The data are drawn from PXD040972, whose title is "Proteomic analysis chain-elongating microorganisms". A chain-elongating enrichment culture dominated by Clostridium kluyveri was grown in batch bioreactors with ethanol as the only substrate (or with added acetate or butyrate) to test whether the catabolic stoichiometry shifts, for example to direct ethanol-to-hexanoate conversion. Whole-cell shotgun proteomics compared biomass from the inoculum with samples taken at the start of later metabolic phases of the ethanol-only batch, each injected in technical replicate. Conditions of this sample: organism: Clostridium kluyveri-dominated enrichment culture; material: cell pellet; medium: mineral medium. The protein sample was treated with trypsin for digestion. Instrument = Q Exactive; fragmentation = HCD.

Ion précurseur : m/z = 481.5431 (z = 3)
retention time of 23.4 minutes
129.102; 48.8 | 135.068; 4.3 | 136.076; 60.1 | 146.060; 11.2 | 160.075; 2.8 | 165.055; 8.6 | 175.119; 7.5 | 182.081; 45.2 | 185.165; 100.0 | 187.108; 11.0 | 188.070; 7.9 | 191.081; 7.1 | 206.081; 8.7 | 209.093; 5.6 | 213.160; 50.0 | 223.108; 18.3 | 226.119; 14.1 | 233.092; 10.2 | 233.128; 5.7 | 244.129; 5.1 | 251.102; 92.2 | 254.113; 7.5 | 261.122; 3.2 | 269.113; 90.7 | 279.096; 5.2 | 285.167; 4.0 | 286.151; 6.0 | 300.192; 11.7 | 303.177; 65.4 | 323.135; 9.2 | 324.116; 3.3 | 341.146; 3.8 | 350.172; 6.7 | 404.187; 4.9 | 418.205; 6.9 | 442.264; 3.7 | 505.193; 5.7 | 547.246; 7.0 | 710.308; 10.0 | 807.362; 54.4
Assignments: [(175.119, "y1"), (303.177, "y2"), (418.205, "y3"), (547.246, "y4"), (710.308, "y5"), (807.362, "y6"), (404.187, "y6(2+)"), (279.096, "b2"), (285.167, "y2-18"), (286.151, "y2-17"), (251.102, "a2"), (505.193, "int PYED"), (136.076, "Imm-Y")]
Likeliest peptide: DYNDKPYEDQR
Certainty: 0.99
Not ruled out: nothing close
Molecular formula: C61H87N17O24; Mass error: -2.4 ppm; Explained intensity: 39%; Bonds covered: 7 of 10; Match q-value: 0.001; Neutral mass: 1441.607 Da